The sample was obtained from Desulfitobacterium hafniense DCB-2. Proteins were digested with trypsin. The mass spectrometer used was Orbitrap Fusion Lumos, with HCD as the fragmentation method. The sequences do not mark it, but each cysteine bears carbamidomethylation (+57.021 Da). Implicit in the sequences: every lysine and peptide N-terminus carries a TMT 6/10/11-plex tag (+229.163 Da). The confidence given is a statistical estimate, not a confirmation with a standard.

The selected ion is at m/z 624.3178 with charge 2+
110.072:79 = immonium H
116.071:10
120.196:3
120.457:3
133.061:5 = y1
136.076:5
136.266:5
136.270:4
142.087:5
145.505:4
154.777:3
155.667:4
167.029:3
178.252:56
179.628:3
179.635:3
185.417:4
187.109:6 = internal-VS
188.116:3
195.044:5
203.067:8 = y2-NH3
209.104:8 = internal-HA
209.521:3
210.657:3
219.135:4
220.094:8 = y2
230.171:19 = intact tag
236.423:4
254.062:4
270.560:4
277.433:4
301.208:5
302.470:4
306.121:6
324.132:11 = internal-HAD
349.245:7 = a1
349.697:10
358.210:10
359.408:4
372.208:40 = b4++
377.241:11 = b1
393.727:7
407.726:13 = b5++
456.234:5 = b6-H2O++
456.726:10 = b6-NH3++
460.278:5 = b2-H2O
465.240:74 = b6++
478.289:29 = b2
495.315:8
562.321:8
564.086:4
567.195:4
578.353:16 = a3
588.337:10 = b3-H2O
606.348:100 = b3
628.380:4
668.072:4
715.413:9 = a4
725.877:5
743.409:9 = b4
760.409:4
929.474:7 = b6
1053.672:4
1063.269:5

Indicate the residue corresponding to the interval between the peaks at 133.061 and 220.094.
The step is 87.033; serine (S) has residue mass 87.032 and matches it.

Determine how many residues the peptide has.
Its length is 9 residues.

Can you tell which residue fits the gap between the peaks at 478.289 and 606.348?
The residue mass of glutamine (Q) is 128.059, which matches the gap of 128.059.

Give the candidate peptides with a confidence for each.
FTQHADVSN
Conf.: 99%

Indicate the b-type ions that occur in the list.
b1, b2, b3, b4, b5 and b6.